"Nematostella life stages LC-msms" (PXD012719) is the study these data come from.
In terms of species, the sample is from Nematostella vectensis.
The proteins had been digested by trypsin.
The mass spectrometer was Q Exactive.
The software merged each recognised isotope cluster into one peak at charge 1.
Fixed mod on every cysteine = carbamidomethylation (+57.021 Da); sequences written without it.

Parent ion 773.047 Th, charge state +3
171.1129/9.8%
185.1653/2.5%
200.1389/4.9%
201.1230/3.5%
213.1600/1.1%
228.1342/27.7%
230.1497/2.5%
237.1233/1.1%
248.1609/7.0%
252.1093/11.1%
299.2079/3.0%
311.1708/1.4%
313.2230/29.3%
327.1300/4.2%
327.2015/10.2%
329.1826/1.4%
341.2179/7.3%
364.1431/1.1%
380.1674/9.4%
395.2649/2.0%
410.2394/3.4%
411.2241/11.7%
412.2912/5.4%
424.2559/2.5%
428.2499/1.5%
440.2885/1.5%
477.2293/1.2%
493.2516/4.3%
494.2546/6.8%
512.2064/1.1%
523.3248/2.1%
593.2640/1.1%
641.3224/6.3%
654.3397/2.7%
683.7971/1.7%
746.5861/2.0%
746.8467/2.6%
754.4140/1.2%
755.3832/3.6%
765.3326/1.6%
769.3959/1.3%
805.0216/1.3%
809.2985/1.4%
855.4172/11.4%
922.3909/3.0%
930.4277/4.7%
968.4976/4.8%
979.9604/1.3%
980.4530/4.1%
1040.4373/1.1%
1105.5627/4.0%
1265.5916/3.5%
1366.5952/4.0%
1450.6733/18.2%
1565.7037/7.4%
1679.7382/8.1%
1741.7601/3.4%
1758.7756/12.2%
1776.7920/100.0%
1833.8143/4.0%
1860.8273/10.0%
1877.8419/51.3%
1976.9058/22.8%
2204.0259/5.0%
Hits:
* LGGIVTPNDGQCHLSNSGVYTK 0.99
PTMs: only the fixed ones
Molecular formula: C98H157N29O34S
Theoretical neutral mass: 2316.1168 Da
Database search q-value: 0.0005
From protein: Integrin beta (NEMVEDRAFT_v1g91193, A7RRW0)
Measured neutral mass: 2316.119 Da
Order not fixed by the main ion series: G10-Q11, S15-N16, S17-V19, T21-K22
Fragment matches:
- 1776.7920: y16
- 1877.8419: y17
- 313.2230: a4
- 228.1342: b3
- 1976.9058: y18
- 1450.6733: y13
- 1758.7756: y16-H2O
- 411.2241: y3
- 855.4172: y8
- 327.2015: int(GGIV)
- 1860.8273: y17-NH3
- 171.1129: b2
- 1679.7382: y15
- 1565.7037: y14
- 341.2179: b4
- 248.1609: y2
- 412.2912: a5
- 2204.0259: y21
- 200.1389: a3
- 968.4976: y9
- 930.4277: y17-H2O++
- 327.1300: int(PND)
- 980.4530: y18-NH3++
- 1105.5627: y10
- 1265.5916: y11
- 201.1230: int(VT)
- 654.3397: y6
- 185.1653: int(IV-CO)
- 230.1497: y2-H2O
- 523.3248: b6-H2O
- 440.2885: b5
- 979.9604: y18-H2O++
- 512.2064: int(PNDGQ)
- 213.1600: int(IV)